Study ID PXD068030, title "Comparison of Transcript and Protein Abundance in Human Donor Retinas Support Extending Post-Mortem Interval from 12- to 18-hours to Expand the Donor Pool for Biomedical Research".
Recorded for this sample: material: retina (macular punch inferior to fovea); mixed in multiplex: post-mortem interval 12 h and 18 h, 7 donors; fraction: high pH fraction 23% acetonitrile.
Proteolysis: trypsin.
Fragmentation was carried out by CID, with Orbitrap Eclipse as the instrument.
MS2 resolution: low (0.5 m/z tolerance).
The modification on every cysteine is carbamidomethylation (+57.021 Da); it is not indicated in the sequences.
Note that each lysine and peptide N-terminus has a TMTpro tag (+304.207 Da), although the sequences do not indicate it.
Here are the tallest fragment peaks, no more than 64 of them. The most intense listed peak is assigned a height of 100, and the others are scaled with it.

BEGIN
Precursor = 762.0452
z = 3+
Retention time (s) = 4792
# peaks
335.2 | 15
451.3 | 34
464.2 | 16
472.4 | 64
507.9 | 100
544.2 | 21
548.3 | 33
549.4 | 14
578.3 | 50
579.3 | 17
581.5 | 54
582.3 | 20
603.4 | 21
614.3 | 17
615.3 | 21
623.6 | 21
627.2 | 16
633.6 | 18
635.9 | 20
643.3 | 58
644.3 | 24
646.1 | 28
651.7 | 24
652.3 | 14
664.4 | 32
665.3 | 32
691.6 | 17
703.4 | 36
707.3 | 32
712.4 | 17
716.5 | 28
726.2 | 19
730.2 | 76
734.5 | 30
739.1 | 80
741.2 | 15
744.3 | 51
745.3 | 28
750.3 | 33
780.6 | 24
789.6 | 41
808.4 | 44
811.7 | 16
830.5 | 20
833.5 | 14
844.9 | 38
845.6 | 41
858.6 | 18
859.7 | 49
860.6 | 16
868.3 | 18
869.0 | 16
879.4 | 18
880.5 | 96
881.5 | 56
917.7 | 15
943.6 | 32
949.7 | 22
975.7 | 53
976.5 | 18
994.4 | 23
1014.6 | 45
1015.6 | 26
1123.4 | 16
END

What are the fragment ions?
335.2 is y2 +CR | 464.2 is y3 +E | 578.3 is y4 +N | 707.3 is y5 +E | 808.4 is y6 +T | 879.4 is y7 +A | 994.4 is y8 +D | 1123.4 is y9 +E | 635.9 is y10^2+ +F | 603.4 is b3 +QGI | 716.5 is b4 +I | 830.5 is b5 +N | 943.6 is b6 +L | 1014.6 is b7 +A | 581.5 is b8^2+ +F | 646.1 is b9^2+ +E | 703.4 is b10^2+ +D | 739.1 is b11^2+ +A | 789.6 is b12^2+ +T | 975.7 is b15^2+ +ENE | 730.2 is b11-18^2+ | 780.6 is b12-18^2+ | 579.3 is y4 M+1 | 1015.6 is b7 M+1

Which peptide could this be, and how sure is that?
QGIINLAFEDATENECR 0.99

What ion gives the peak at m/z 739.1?
m/z 739.1 is identified as b11^2+, representing the first 11 residues (QGIINLAFEDA), charge 2+.

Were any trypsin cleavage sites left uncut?
Zero.

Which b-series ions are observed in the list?
b3, b4, b5, b6, b7, b8, b9, b10, b11, b12 and b15.

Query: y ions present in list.
y2, y3, y4, y5, y6, y7, y8, y9 and y10.